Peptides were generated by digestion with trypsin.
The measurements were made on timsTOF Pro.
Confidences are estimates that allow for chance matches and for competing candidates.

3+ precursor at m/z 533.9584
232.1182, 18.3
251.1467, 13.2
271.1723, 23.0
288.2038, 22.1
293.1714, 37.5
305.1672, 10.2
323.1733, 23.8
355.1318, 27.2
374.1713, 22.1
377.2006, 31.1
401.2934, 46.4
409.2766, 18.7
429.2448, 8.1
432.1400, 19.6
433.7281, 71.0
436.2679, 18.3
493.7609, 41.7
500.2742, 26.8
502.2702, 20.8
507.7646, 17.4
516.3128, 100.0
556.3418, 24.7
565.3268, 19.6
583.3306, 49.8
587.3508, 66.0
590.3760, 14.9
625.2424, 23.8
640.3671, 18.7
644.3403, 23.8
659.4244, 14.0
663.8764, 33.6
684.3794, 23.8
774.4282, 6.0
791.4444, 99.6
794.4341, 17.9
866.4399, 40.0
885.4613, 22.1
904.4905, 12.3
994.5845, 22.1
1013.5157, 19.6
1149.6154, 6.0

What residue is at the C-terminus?
Arginine [R].

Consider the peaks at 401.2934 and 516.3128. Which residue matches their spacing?
The residue matching the gap of 115.0194 is aspartate (D), residue mass 115.0269.

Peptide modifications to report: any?
No modifications to list.

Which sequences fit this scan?
GKHIFPEGFADLLR, 99%

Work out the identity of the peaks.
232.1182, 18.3 ?
251.1467, 13.2 ?
271.1723, 23.0 y2-NH3+
288.2038, 22.1 y2+
293.1714, 37.5 ?
305.1672, 10.2 b3-H2O+
323.1733, 23.8 ?
355.1318, 27.2 ?
374.1713, 22.1 FPE internal
377.2006, 31.1 ?
401.2934, 46.4 y3+
409.2766, 18.7 ?
429.2448, 8.1 ?
432.1400, 19.6 ?
433.7281, 71.0 b8++
436.2679, 18.3 b4+
493.7609, 41.7 ?
500.2742, 26.8 y9-H2O++
502.2702, 20.8 ?
507.7646, 17.4 ?
516.3128, 100.0 y4+
556.3418, 24.7 ?
565.3268, 19.6 b5-H2O+
583.3306, 49.8 b5+
587.3508, 66.0 y5+
590.3760, 14.9 ?
625.2424, 23.8 ?
640.3671, 18.7 ?
644.3403, 23.8 ?
659.4244, 14.0 ?
663.8764, 33.6 ?
684.3794, 23.8 ?
774.4282, 6.0 y7-NH3+
791.4444, 99.6 y7+
794.4341, 17.9 ?
866.4399, 40.0 b8+
885.4613, 22.1 ?
904.4905, 12.3 ?
994.5845, 22.1 ?
1013.5157, 19.6 b9+
1149.6154, 6.0 ?